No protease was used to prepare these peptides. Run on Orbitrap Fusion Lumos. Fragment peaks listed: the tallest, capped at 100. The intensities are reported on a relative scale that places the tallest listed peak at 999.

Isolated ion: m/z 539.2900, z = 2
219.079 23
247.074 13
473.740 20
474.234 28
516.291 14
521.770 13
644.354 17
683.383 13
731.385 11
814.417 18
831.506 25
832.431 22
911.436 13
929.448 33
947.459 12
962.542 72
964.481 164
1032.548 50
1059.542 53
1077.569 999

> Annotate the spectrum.
y7 831.506 | y8 962.542 | b2 247.074 | b5 644.354 | b6 731.385 | b7 832.431 | b8^2 473.740 | b7-H2O 814.417 | b8-NH3 929.448 | a2 219.079 | prec 1077.569

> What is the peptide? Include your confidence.
DMLRKSTNL
Match confidence: fairly high, 85%
Alternative assignments: DMIRKSTNL [very low, 15%]

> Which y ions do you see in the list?
y7 and y8.

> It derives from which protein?
Exocyst complex component 6 (EXOC6, Q8TAG9), residues 515 to 523 (not unique: other genes encoding it, 1).

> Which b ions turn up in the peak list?
b2, b5, b6, b7 and b8.